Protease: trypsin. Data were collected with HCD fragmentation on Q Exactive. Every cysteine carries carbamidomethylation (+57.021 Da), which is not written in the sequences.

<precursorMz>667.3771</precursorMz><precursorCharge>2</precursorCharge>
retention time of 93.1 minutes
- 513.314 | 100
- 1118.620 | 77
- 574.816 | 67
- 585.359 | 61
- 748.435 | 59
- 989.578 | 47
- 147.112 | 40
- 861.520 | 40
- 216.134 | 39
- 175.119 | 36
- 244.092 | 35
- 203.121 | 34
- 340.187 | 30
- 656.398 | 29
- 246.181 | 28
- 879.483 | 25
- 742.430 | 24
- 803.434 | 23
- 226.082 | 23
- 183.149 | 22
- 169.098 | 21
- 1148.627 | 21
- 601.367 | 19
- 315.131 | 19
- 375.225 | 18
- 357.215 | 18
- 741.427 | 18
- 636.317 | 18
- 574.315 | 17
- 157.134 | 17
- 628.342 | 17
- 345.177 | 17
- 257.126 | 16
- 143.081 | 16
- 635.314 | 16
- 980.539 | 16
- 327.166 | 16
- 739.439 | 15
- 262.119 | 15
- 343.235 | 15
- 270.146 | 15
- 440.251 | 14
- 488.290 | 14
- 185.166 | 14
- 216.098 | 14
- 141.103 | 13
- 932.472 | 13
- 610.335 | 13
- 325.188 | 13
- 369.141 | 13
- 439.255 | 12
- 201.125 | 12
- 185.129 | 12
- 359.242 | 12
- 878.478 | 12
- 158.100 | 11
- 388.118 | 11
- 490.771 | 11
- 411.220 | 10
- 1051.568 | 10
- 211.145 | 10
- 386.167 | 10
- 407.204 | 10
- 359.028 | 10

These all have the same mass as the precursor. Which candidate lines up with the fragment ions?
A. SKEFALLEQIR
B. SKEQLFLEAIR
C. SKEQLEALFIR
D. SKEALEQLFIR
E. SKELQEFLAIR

(B)
The counts of b and y ions that match are 5 for A, 9 for B, 7 for C, 5 for D and 7 for E.

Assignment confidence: 99%
Fragment ions: y1 at 175.12 | b2 at 216.13 | b3-H2O at 327.17 | b3 at 345.18 | y3 at 359.24 | y5 at 601.37 | y6 at 748.44 | y7 at 861.52 | y8 at 989.58 | y9 at 1118.62
Further peaks fit a co-eluting peptide: AANEAGYFNEEM(+15.99)APIEVK [z=3] - b2 at 143.08 | y1 at 147.11 | y2 at 246.18 | b3 at 257.13 | y3 at 375.23 | b4 at 386.17 | y5 at 585.36 | y6 at 656.40 | y7 at 803.43 | y8 at 932.47